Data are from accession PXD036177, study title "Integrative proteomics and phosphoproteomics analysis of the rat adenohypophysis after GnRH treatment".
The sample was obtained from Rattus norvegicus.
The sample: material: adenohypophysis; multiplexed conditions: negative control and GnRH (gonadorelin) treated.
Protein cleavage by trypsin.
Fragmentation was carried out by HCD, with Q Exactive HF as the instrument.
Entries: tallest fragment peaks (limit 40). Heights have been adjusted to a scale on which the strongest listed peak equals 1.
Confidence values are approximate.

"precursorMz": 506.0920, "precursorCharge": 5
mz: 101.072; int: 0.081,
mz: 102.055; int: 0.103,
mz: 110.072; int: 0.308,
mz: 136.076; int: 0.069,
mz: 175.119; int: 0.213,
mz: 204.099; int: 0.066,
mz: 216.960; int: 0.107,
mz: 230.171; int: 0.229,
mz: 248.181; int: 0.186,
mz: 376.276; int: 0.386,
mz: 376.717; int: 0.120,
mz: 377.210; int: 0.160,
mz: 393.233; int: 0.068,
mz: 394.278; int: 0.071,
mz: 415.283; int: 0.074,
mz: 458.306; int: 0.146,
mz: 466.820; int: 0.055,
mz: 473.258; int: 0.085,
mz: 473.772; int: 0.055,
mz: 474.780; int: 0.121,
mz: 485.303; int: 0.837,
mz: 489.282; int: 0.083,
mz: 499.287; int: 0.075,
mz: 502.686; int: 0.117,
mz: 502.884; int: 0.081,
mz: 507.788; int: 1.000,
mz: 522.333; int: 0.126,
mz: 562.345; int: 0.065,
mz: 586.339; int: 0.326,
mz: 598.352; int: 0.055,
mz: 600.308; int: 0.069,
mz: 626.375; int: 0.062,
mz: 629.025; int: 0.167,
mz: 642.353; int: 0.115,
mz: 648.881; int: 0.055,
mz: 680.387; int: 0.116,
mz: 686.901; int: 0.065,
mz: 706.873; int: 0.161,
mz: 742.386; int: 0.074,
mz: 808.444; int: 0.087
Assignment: (+229.16)-K(+229.16)LSQQAEELRDQHEK(+229.16)
Chance of being right: 99%
Not ruled out: none in contention
Elemental formula: C100[13C]12H187N28[15N]3O34
Monoisotopic mass: 2525.4170 Da
Error: +2.6 ppm
Share of listed intensity explained: 44%
Bond coverage: 9 of 14
Protein match: Golgin subfamily A member 4 (Golga4, Q5U4E6)
Residues: 1091-1105
Measured neutral mass: 2525.424 Da
Order not shown by the fragments: K1-S3, L9-D11, H13-E14
Assigned peaks: 376.276 is y1, 642.353 is y8++, 706.873 is y9++, 742.386 is y10++, 394.278 is b3++, 458.306 is b4++, 522.333 is b5++, 686.901 is b8++, 586.339 is b11+++, 629.025 is b12+++, 376.717 is y4-H2O++, 377.210 is y4-NH3++, 502.686 is precursor-NH3^5, 101.072 is imm(Q), 102.055 is imm(E), 110.072 is imm(H), 230.171 is whole tag, 502.884 is precursor-NH3^5 isotope